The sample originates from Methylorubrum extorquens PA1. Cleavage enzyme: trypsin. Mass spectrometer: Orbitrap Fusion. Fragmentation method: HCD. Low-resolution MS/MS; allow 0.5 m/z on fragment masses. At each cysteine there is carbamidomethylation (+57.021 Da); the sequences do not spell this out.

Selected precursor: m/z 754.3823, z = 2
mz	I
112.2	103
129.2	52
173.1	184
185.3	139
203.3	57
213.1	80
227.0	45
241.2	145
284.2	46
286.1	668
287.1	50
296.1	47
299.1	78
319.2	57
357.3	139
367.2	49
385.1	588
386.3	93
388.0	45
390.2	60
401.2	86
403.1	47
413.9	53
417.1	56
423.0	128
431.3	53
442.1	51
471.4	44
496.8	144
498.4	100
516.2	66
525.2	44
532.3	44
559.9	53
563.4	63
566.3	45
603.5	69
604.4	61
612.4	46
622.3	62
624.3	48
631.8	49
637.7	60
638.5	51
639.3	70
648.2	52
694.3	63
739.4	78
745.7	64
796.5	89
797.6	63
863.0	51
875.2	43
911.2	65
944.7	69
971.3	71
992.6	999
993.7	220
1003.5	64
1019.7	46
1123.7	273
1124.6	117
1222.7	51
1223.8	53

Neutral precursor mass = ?
1506.750 Da, which is the difference m/z − 1.00728 multiplied by 2.

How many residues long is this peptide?
It contains 14 residues.

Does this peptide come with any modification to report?
No reportable modification.

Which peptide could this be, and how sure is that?
TAIVMPVYNEGSAR
Conf.: 0.99

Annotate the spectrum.
b2 at 173.1, b3 at 286.1, a4 at 357.3, b4-H2O at 367.2, b4 at 385.1, b4 isotope at 386.3, y4 at 390.2, y9++ at 496.8, b5-H2O at 498.4, b5 at 516.2, b7-H2O at 694.3, y7 at 796.5, y9 at 992.6, y9 isotope at 993.7, y10 at 1123.7, y10 isotope at 1124.6, y11 at 1222.7

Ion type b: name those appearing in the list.
b2, b3, b4 and b5.

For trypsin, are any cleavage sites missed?
None were missed.